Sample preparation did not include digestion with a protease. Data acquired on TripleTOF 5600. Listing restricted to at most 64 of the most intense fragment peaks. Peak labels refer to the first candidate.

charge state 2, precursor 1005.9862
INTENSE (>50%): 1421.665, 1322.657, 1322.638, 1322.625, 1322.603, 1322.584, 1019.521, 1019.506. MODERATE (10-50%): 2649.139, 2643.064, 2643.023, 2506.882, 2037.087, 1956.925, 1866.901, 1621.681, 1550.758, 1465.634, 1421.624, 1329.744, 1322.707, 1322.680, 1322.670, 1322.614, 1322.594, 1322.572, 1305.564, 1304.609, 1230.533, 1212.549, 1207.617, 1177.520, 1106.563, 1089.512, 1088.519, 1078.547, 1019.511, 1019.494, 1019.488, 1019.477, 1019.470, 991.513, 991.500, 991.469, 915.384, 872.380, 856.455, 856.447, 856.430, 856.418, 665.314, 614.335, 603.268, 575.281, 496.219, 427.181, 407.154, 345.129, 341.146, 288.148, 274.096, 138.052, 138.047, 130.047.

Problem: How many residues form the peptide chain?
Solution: A total of 18 residues.

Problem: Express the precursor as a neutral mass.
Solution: By the relation M = (m/z − 1.00728) × 2, M is 2009.958 Da.

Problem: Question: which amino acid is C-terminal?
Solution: S = serine.

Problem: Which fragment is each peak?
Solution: {"130.047": "b1", "345.129": "b3", "614.335": "b5", "856.430": "b7", "991.500": "a8", "1019.488": "b8", "1088.519": "b9-H2O", "1089.512": "b9-NH3", "1106.563": "b9", "1207.617": "b10", "1304.609": "b11-H2O", "1305.564": "b11-NH3", "1322.594": "b11", "1421.665": "b12", "1550.758": "b13", "1621.681": "b14"}

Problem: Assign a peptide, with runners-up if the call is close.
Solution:
1. (ac)-SSQIRQNYSTDVEAAVNS | 0.99

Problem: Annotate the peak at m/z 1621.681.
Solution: m/z 1621.681: b14, the first 14 residues (SSQIRQNYSTDVEA), charge 1+.

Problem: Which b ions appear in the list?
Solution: b1, b3, b5, b7, b8, b9, b10, b11, b12, b13 and b14.